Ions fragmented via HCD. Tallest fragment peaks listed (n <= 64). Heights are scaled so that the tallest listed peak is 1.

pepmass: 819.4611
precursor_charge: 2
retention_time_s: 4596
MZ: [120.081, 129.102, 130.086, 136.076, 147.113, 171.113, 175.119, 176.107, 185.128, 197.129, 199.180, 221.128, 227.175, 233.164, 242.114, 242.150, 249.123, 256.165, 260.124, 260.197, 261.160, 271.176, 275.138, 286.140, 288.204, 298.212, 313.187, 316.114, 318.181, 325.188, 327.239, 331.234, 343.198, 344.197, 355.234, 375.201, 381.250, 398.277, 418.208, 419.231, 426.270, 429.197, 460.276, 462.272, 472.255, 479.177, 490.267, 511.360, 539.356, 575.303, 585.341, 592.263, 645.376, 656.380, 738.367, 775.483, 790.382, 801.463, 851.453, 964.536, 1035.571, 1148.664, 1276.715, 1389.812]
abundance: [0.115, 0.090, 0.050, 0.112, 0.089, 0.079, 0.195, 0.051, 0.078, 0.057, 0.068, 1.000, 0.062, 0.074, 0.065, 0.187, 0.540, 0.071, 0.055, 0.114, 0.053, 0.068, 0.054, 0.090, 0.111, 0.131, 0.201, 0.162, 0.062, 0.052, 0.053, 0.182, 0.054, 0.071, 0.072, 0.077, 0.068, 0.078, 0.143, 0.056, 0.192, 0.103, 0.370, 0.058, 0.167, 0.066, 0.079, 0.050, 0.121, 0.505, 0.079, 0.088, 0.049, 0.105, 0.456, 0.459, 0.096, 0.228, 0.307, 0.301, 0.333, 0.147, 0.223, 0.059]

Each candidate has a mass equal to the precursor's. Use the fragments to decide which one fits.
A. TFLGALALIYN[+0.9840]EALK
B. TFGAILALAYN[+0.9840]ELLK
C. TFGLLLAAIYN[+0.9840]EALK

Which one? A, TFLGALALIYN[+0.9840]EALK. Matched b and y fragment ions: 15 for A, 9 for B and 10 for C.

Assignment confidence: 99%
Annotation: 147.113 = y_1 +K; 260.197 = y_2 +L; 331.234 = y_3 +A; 460.276 = y_4 +E; 575.303 = y_5 +N[+0.9840]; 738.367 = y_6 +Y; 851.453 = y_7 +I; 964.536 = y_8 +L; 1035.571 = y_9 +A; 1148.664 = y_10 +L; 1276.715 = y_12 +GA; 1389.812 = y_13 +L; 249.123 = b_2 +TF; 419.231 = b_4 +LG; 490.267 = b_5 +A; 129.102 = y_1-H2O; 130.086 = y_1-NH3; 344.197 = b_3-H2O; 472.255 = b_5-H2O; 585.341 = b_6-H2O; 656.380 = b_7-H2O; 221.128 = a_2; 462.272 = a_5; 171.113 = LG internal; 185.128 = AL internal; 199.180 = LI-CO internal; 227.175 = LI internal; 233.164 = FL-CO internal; 242.150 = LGA internal; 256.165 = ALA internal; 261.160 = FL internal; 298.212 = LAL internal; 313.187 = GALA internal; 316.114 = N[+0.9840]EA internal; 318.181 = FLG internal; 355.234 = LGAL internal; 429.197 = N[+0.9840]EAL internal; 479.177 = YN[+0.9840]EA internal; 120.081 = immonium F; 136.076 = immonium Y